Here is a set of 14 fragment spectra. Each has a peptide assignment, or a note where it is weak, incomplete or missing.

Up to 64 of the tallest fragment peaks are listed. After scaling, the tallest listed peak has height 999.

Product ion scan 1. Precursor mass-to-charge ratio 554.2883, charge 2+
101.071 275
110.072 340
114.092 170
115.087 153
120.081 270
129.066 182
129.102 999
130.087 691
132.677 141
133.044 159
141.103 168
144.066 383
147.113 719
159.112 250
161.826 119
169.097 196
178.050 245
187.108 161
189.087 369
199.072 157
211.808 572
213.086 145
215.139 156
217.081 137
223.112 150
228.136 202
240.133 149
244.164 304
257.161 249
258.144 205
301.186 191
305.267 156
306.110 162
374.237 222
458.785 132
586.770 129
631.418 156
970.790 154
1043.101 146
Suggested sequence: not identified
Measured neutral mass: 1106.562 Da

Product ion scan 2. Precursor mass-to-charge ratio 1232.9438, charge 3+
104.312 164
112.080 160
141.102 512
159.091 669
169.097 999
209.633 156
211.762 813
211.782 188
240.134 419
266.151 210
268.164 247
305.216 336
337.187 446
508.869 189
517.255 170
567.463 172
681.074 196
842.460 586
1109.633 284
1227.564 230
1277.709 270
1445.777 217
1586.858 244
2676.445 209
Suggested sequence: no confident match
Measured neutral mass: 3695.810 Da

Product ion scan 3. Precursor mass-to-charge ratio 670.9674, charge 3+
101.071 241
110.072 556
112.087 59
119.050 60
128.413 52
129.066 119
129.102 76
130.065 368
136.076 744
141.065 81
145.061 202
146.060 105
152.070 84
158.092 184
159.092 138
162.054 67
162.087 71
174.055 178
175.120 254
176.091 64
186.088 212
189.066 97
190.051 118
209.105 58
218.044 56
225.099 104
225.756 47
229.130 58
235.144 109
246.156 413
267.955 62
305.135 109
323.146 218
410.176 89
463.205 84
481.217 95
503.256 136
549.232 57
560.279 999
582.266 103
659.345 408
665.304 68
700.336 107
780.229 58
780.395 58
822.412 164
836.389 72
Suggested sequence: unassigned
Measured neutral mass: 2009.880 Da

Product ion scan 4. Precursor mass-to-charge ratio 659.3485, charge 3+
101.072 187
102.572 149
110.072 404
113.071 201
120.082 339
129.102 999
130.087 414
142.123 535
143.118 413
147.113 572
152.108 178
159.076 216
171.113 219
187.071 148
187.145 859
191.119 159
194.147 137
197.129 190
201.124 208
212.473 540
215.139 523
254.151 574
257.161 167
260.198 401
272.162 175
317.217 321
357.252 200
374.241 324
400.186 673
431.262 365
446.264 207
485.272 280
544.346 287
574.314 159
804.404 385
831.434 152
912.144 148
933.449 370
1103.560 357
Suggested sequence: none found
Measured neutral mass: 1975.024 Da

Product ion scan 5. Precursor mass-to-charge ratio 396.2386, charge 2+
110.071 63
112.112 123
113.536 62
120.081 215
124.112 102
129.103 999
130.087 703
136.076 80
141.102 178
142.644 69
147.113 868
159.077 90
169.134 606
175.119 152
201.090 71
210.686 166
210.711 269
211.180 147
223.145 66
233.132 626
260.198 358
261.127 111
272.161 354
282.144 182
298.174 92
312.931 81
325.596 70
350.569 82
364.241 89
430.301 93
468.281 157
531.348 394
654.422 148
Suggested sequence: M(ox)ITGLLK (prob. 70%)
Measured neutral mass: 790.463 Da
Peak labels:
ion	m/z
y1	147.113
y2	260.198
y4	430.301
y5	531.348
b2	261.127
y1-H2O	129.103
y1-NH3	130.087
b3-CH4SO	298.174
b5-CH4SO	468.281
a2	233.132
prec-CH4SO++	364.241
internal TG	159.077
internal ITG	272.161

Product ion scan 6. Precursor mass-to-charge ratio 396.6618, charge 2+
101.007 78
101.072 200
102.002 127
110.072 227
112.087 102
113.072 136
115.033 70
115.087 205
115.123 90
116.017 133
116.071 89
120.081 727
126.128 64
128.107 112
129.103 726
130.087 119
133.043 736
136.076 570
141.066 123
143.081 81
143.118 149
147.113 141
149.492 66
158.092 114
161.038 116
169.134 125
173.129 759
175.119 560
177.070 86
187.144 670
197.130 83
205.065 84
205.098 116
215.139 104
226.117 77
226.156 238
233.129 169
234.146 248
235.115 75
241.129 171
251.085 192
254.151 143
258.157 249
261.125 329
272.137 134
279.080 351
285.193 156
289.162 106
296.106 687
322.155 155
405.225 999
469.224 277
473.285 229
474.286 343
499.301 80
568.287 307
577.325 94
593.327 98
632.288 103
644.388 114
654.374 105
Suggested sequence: unidentified
Measured neutral mass: 791.309 Da

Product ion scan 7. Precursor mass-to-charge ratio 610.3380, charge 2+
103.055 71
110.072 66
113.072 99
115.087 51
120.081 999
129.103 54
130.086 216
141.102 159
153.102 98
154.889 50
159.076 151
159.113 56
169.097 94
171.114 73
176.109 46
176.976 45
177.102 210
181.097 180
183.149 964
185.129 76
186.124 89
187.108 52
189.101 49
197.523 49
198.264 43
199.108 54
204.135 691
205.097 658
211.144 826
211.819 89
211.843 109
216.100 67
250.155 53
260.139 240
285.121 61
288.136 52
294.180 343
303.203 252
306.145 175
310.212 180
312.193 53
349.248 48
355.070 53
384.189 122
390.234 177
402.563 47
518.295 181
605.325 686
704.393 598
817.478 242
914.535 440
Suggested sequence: unassigned
Measured neutral mass: 1218.661 Da

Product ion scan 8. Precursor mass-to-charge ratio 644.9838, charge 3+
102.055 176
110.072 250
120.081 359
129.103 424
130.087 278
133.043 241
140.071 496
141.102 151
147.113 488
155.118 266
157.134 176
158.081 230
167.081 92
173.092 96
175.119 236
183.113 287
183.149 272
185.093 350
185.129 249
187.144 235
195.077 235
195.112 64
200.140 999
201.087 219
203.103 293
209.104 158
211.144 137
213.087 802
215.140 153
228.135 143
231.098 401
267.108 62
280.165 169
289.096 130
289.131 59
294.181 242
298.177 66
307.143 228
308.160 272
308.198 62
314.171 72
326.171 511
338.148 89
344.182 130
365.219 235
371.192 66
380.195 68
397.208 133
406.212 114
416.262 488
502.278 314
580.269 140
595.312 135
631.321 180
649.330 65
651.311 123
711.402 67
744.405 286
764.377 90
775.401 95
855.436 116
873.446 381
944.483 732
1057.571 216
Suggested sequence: unidentified
Measured neutral mass: 1931.930 Da

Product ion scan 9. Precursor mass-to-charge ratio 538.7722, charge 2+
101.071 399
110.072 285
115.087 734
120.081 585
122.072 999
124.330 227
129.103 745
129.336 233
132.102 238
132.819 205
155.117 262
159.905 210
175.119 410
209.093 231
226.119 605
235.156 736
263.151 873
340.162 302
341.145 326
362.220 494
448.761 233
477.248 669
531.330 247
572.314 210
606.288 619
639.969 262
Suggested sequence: unidentified
Measured neutral mass: 1075.530 Da

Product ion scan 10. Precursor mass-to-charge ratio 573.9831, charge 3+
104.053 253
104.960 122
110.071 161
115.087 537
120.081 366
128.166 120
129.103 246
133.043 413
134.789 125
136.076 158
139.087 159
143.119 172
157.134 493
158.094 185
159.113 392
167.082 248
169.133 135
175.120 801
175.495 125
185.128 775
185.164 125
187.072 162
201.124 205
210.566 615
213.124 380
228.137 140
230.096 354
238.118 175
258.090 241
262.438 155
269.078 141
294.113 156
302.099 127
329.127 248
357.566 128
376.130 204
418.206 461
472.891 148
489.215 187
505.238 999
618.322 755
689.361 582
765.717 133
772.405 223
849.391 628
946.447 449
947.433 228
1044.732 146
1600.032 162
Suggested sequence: no reliable match
Measured neutral mass: 1718.927 Da

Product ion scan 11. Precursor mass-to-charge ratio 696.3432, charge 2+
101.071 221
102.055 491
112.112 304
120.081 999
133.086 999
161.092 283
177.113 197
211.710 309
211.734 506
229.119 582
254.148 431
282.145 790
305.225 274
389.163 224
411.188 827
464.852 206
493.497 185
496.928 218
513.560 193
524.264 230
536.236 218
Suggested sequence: not identified
Measured neutral mass: 1390.672 Da

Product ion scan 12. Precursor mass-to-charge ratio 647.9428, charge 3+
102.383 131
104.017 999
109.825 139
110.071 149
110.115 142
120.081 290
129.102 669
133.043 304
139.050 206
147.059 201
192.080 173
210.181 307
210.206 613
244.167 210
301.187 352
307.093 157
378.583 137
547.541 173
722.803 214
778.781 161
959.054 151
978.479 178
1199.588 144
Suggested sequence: (pyro)-QM(ox)WDTSTDSEGSKDLSR (prob. 45%)
Measured neutral mass: 1940.807 Da
Peak labels:
ion	m/z
y9	978.479

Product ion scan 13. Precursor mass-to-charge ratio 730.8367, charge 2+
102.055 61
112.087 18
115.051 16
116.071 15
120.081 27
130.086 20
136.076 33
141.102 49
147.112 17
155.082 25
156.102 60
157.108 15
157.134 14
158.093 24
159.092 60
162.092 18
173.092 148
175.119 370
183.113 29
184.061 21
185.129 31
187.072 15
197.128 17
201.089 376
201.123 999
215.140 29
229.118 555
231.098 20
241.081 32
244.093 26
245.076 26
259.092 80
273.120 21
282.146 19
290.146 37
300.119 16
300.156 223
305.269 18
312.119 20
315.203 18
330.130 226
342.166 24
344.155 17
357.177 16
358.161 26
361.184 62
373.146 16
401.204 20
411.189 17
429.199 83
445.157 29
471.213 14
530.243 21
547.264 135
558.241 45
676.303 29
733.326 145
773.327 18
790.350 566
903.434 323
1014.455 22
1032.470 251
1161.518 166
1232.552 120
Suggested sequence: none found
Measured neutral mass: 1459.659 Da

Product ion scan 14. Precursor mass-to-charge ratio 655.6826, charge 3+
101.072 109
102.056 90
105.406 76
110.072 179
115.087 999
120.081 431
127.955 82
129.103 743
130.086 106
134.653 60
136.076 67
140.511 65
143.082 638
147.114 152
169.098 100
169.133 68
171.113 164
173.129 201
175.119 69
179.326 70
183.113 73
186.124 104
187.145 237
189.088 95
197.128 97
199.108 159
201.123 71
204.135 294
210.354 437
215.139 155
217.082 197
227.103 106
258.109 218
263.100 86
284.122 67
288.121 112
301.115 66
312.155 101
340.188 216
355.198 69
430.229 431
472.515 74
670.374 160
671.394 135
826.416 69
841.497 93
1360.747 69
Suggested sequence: unknown
Measured neutral mass: 1964.026 Da

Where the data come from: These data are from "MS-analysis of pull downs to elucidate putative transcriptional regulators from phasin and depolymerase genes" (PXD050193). Source species: Cupriavidus necator H16. Protease for the digest: trypsin. Instrument used: Q Exactive HF. Charge deconvolution was applied to those fragments whose charge was readable.